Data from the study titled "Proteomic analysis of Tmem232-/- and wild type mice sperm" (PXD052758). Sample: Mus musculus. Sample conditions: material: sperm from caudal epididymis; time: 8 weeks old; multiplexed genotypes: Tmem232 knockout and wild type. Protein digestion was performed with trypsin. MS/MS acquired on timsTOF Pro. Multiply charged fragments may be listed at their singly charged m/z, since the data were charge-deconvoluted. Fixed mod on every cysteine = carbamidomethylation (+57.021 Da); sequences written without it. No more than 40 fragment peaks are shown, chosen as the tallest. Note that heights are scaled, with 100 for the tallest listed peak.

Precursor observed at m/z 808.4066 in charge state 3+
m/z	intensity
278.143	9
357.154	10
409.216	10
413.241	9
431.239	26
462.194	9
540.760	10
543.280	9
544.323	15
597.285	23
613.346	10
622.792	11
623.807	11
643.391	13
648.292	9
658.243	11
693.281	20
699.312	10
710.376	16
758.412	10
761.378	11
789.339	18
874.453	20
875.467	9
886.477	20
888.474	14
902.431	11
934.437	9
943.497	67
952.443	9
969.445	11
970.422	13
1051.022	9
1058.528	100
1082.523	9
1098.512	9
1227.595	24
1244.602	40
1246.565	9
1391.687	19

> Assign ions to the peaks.
413.241 -> int(GELL) | 431.239 -> y3 | 544.323 -> y4 | 643.391 -> y5 | 693.281 -> b7 | 758.412 -> y6 | 789.339 -> b8-NH3 | 886.477 -> y7 | 902.431 -> b9-NH3 | 943.497 -> y8 | 1051.022 -> y18-NH3(2+) | 1058.528 -> y9 | 1244.602 -> y10

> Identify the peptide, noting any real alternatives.
ASFNSGELLLFWDGQDVIHFK 99%